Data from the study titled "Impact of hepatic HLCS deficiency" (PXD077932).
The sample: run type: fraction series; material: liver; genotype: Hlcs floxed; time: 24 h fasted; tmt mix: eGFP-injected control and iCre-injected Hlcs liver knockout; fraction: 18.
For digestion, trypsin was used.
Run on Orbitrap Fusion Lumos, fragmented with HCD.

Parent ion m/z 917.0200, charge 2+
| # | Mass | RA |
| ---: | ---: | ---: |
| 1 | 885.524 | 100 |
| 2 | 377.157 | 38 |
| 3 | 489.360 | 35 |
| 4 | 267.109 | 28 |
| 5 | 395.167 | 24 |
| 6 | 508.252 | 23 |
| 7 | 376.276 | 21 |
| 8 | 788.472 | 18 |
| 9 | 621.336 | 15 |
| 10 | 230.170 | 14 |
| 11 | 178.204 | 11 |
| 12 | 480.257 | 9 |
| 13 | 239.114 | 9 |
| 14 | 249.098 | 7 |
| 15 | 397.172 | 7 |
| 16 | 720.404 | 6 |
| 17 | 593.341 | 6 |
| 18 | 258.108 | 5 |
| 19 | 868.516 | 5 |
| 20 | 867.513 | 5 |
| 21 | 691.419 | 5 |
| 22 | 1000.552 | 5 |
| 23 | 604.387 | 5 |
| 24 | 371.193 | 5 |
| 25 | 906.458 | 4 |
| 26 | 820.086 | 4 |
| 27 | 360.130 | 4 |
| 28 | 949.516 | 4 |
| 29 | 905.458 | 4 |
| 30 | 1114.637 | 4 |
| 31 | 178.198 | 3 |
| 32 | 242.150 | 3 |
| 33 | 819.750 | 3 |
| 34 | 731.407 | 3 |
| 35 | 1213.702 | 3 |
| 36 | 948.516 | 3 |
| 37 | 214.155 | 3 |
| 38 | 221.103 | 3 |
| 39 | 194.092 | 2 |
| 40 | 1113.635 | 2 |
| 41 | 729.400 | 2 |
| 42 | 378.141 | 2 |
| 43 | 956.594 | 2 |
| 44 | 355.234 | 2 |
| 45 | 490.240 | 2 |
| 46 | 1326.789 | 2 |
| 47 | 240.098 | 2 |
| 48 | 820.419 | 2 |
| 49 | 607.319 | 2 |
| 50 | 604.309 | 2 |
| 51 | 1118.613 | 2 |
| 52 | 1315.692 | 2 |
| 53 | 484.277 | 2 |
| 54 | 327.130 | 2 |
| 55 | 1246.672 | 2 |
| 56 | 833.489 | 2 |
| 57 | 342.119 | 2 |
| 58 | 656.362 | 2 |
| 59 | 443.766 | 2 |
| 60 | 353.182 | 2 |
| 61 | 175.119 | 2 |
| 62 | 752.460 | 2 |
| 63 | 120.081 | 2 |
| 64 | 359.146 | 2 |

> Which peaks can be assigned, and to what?
* 376.276 = y1
* 489.360 = y2
* 604.387 = y3
* 691.419 = y4
* 788.472 = y5
* 885.524 = y6
* 1000.552 = y7
* 1113.635 = y8
* 267.109 = b2
* 395.167 = b3
* 508.252 = b4
* 621.336 = b5
* 720.404 = b6
* 833.489 = b7
* 948.516 = b8
* 867.513 = y6-H2O
* 249.098 = b2-H2O
* 377.157 = b3-H2O
* 378.141 = b3-NH3
* 490.240 = b4-H2O
* 604.309 = b5-NH3
* 239.114 = a2
* 480.257 = a4
* 593.341 = a5
* 214.155 = internal QI-CO
* 240.098 = internal EQ-H2O
* 242.150 = internal QI
* 258.108 = internal EQ
* 353.182 = internal EQI-H2O
* 355.234 = internal QIL
* 371.193 = internal EQI
* 397.172 = internal DPPS
* 484.277 = internal EQIL
* 230.170 = tag ion
* 868.516 = y6-H2O iso1

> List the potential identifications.
HEQILVLDPPSDLK[TMT6plex] [confident]

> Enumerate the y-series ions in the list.
y1, y2, y3, y4, y5, y6, y7 and y8.

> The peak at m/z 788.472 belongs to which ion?
The ion at m/z 788.472 is y5, corresponding to the last 5 residues (PSDLK), charge 1+.

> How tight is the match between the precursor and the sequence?
The expected m/z is 917.0196, making the error +0.4 ppm.